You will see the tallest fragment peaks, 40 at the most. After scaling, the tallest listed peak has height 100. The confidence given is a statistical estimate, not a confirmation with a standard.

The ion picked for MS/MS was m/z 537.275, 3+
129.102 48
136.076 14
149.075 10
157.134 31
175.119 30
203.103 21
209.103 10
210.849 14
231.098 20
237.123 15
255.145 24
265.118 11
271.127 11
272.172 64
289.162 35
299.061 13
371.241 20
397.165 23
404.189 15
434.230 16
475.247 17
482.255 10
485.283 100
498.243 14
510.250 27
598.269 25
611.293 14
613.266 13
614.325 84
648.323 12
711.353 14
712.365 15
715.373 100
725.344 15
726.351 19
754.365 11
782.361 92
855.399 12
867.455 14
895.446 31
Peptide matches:
1. GMAHITGGGLTENVPR, near certain
Molecular formula: C67H112N22O22S | Calculated mass: 1608.8042 Da | Intensity explained: 66% | Cleavages seen: 11 of 15 | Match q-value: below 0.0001 | Species: Cupriavidus necator
Peak labels:
129.102 48 none
136.076 14 none
149.075 10 none
157.134 31 none
175.119 30 y1
203.103 21 TE-CO internal
209.103 10 AH internal
210.849 14 none
231.098 20 TE internal
237.123 15 none
255.145 24 y2-NH3
265.118 11 none
271.127 11 none
272.172 64 y2
289.162 35 none
299.061 13 none
371.241 20 y3
397.165 23 b4
404.189 15 none
434.230 16 none
475.247 17 none
482.255 10 a5
485.283 100 y4
498.243 14 none
510.250 27 b5
598.269 25 none
611.293 14 b6
613.266 13 none
614.325 84 y5
648.323 12 none
711.353 14 none
712.365 15 none
715.373 100 y6
725.344 15 b8
726.351 19 none
754.365 11 a9
782.361 92 b9
855.399 12 none
867.455 14 a10
895.446 31 b10
Probably mixed in: MQTYEVELDGHER (3+, m/z 536.24): y4 498.243, y5 613.266, y6 726.351, y7 855.399

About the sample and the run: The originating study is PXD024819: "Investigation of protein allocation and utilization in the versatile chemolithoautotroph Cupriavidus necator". The sample was taken from Cupriavidus necator H16. The sample: strain: H16 (DSM 428); genome: GCA_000009285.2; material: whole cells; setting: chemostat steady state; medium: minimal medium, ammonium limitation (fructose carbon source); dilution rate: 0.20 per hour. The proteins had been digested by trypsin. Instrument: Q Exactive HF (fragmentation by HCD).